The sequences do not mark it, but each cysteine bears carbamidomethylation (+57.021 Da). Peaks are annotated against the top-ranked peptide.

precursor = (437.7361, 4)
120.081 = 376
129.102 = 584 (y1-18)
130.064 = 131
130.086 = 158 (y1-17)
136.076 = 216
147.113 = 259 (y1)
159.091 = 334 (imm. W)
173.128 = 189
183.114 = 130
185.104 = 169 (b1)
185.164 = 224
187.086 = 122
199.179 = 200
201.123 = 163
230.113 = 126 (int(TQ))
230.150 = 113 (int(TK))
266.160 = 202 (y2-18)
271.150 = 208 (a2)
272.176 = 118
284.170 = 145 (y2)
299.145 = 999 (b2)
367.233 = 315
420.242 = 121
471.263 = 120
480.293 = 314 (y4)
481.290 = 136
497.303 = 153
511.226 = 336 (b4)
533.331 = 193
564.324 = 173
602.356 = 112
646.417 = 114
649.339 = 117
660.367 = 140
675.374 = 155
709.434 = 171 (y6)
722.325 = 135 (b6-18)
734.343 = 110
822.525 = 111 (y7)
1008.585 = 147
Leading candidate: (+27.99)-RNPDTQWITKPVHK, probability 85%
Modified residues: formylation on the N-terminus | Theoretical neutral mass: 1746.9166 Da | Share of listed intensity explained: 52% | Source protein: Large ribosomal subunit protein eL15 (Rpl15, Q9CZM2) | Neutral mass: 1746.915 Da | Order taken from the database: P3-D4, T5-W7, T9-K10, P11-V12

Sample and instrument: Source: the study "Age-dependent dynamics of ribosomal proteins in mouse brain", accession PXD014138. Derived from Mus musculus. Sample details: strain: CD-1 IGS. Digestion: trypsin. Mass spectrometer: Orbitrap Fusion.